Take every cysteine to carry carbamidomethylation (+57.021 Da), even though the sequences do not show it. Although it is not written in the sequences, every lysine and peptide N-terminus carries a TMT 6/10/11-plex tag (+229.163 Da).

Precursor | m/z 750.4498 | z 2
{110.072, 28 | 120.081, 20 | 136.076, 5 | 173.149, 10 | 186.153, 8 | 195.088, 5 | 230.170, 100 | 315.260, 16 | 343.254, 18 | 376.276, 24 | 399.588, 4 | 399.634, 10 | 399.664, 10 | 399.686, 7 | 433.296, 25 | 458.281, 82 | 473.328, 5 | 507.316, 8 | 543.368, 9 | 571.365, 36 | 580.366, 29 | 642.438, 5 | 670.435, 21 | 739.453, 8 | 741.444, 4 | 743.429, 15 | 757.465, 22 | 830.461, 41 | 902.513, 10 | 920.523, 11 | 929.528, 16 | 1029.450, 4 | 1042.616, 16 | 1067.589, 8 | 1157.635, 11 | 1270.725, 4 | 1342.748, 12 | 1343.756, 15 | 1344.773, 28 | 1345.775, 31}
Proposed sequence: LDLVSYFGK
Conf.: confident, 99%
Modified residues: only the fixed ones; Molecular formula: C66[13C]8H116N12[15N]2O18; Theoretical neutral mass: 1498.8801 Da; Precursor mass error: +3.3 ppm; Intensity explained: 74%; Bond coverage: 8 of 8; Neutral mass: 1498.885 Da; Residues whose order the peaks leave open: none
Annotated peaks: y1 = 376.276, y2 = 433.296, y3 = 580.366, y4 = 743.429, y5 = 830.461, y6 = 929.528, y7 = 1042.616, y8 = 1157.635, b1 = 343.254, b2 = 458.281, b3 = 571.365, b4 = 670.435, b5 = 757.465, b6 = 920.523, b7 = 1067.589, b5-18 = 739.453, b6-18 = 902.513, a1 = 315.260, a3 = 543.368, a4 = 642.438, parent-18^2+ = 741.444, imm. F = 120.081, imm. Y = 136.076, intact tag = 230.170

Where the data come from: The sample was obtained from Rattus norvegicus. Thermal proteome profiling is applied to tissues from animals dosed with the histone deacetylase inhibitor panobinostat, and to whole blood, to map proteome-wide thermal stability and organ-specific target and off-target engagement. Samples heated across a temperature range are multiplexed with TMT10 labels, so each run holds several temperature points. Digestion enzyme: trypsin. The measurements used Q Exactive as the mass spectrometer and HCD for fragmentation.